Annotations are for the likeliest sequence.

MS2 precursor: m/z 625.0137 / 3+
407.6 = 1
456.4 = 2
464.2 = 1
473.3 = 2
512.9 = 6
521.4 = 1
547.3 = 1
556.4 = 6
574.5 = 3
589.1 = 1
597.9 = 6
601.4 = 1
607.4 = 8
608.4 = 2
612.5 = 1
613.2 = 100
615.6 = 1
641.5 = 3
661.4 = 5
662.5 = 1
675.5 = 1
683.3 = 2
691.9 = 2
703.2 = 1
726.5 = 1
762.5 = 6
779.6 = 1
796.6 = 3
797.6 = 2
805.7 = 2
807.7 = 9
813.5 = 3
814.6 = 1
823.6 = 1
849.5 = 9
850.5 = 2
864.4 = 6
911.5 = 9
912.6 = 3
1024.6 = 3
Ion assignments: 512.9 b9++ | 574.5 y5+ | 597.9 b11-H2O++ | 641.5 b12-H2O++ | 661.4 y6+ | 662.5 y6+ M+1 | 762.5 y7+ | 796.6 b7+ | 807.7 b15++ | 849.5 y8+ | 850.5 y8+ M+1 | 911.5 b8+ | 912.6 b8+ M+1 | 1024.6 b9+
Best hit: LNLNDLLDISTSTNVLK (0.65); or LNLNDLLDISSTTNVLK (0.35)
The fragments do not clearly separate these candidates.
Precursor neutral mass: 1872.019 Da

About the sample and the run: The study's record names Bathymodiolus thermophilus and Bathymodiolus azoricus. Sample details: material: gill tissue. Peptides were generated by digestion with trypsin. Fragment masses are of low resolution, good to about 0.5 m/z.